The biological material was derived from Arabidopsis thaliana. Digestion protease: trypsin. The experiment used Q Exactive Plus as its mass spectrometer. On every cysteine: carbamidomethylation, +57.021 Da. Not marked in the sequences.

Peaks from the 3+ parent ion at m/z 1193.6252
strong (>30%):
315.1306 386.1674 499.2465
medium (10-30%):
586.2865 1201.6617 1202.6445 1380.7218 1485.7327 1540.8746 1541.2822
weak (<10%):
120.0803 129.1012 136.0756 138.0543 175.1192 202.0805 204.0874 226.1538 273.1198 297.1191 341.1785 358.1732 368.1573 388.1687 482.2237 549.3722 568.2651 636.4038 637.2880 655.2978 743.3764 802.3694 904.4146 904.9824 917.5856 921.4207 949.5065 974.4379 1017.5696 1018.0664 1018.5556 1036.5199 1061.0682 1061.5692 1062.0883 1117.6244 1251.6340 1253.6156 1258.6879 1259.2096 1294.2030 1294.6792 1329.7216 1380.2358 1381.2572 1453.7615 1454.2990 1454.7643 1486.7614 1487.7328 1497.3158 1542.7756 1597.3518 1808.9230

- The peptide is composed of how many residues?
  36 residues in total.

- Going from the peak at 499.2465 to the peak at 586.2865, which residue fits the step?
  The step is 87.0400; serine (S) has residue mass 87.0320 and matches it.

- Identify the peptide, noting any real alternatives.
  (+42.01)-ASNALSSFTAANPALSPKPLLPHGSASPSVSLGFSR, near certain

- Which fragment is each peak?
  175.1192: y1 +R, 949.5065: y9, 1251.6340: y13, 1485.7327: y15 +PH, 743.3764: y15(2+), 904.9824: y18(2+) +PLL, 1017.5696: y20(2+) +PK, 1061.0682: y21(2+) +S, 1117.6244: y22(2+) +L, 1201.6617: y24(2+) +PA, 1258.6879: y25(2+) +N, 1294.2030: y26(2+) +A, 1329.7216: y27(2+) +A, 1380.2358: y28(2+) +T, 1453.7615: y29(2+) +F, 1497.3158: y30(2+) +S, 1597.3518: y32(2+) +LS, 315.1306: b3 +(+42.01)-ASN, 386.1674: b4 +A, 499.2465: b5 +L, 586.2865: b6 +S, 921.4207: b9 +SFT, 297.1191: b3-H2O, 368.1573: b4-H2O, 482.2237: b5-NH3, 568.2651: b6-H2O, 655.2978: b7-H2O, 802.3694: b8-H2O, 904.4146: b9-NH3, 358.1732: a4, 202.0805: int SN, 226.1538: int PK, 273.1198: int SNA, 549.3722: int PKPLL, 120.0803: imm F, 1018.0664: y20(2+)+i, 1061.5692: y21(2+)+i

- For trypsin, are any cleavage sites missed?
  It has none.

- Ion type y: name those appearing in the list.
  y1, y9, y13, y15, y18, y20, y21, y22, y24, y25, y26, y27, y28, y29, y30 and y32.